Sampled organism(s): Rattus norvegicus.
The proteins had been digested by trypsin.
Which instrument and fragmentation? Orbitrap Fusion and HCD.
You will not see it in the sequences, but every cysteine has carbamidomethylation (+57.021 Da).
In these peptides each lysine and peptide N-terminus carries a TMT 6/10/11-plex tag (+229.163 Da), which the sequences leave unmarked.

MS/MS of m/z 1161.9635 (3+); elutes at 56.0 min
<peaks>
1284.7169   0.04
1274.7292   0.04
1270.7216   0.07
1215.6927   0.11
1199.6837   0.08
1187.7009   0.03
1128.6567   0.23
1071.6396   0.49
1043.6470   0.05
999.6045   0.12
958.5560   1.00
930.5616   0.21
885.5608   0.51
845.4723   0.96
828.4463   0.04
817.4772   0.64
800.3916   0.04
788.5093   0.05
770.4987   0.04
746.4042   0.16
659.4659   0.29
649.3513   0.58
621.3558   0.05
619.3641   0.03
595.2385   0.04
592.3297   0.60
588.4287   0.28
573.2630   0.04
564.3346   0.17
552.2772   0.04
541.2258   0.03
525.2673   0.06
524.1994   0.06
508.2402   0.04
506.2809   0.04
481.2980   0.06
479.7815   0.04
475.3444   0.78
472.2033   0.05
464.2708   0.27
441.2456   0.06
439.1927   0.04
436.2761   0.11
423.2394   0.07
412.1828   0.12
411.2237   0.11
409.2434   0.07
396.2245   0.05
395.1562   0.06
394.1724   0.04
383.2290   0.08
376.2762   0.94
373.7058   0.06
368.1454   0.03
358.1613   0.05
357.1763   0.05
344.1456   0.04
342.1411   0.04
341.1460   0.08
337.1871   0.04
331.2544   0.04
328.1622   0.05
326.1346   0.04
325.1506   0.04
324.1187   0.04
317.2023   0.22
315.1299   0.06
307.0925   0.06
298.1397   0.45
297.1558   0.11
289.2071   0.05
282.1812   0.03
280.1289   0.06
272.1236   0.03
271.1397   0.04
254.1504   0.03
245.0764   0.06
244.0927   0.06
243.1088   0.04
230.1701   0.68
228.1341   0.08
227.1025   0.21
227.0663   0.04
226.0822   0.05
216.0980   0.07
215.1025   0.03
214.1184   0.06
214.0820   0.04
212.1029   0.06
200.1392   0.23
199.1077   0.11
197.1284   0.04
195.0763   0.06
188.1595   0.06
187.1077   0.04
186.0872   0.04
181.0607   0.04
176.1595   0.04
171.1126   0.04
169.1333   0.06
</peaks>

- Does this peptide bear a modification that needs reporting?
  No, none to report.

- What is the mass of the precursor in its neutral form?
  Computed: 3482.869 Da. Method: (m/z − 1.00728) × 3.

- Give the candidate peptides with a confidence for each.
  SFQGPVLIGSSQGGVNIEDVAAENPEAIVK - very strong

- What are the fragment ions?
  int(PV-CO) (169.1333), int(IG) (171.1126), int(QG) (186.0872), int(DV-CO) (187.1077), int(PV) (197.1284), int(PE-CO) (199.1077), int(NI-CO) (200.1392), int(NP) (212.1029), int(VN) (214.1184), int(DV) (215.1025), int(SQ) (216.0980), int(EN-H2O) (226.0822), int(ED-H2O) (227.0663), int(PE) (227.1025), int(NI) (228.1341), cleaved tag (230.1701), int(QGG) (243.1088), int(EN) (244.0927), int(ED) (245.0764), int(GPV) (254.1504), int(GVN) (271.1397), int(AAE) (272.1236), int(PEA-H2O) (280.1289), a1 (289.2071), int(PEA) (298.1397), int(AEN) (315.1299), b1 (317.2023), int(EDV-H2O) (326.1346), int(GGVN) (328.1622), int(ENP) (341.1460), int(EDV) (344.1456), int(NIE) (357.1763), int(IED) (358.1613), y1 (376.2762), int(PEAI) (411.2237), int(AENP) (412.1828), a2 (436.2761), b2 (464.2708), int(NIED) (472.2033), y2 (475.3444), a3 (564.3346), y3 (588.4287), b3 (592.3297), a4 (621.3558), b4 (649.3513), y4 (659.4659), b5 (746.4042), y5-H2O (770.4987), y5 (788.5093), a6 (817.4772), b6-NH3 (828.4463), b6 (845.4723), y6 (885.5608), a7 (930.5616), b7 (958.5560), y7 (999.6045), a8 (1043.6470), b8 (1071.6396), b9 (1128.6567), a10 (1187.7009), y9 (1199.6837), b10 (1215.6927), y10 (1270.7216), b11-H2O (1284.7169)

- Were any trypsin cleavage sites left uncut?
  The peptide contains none.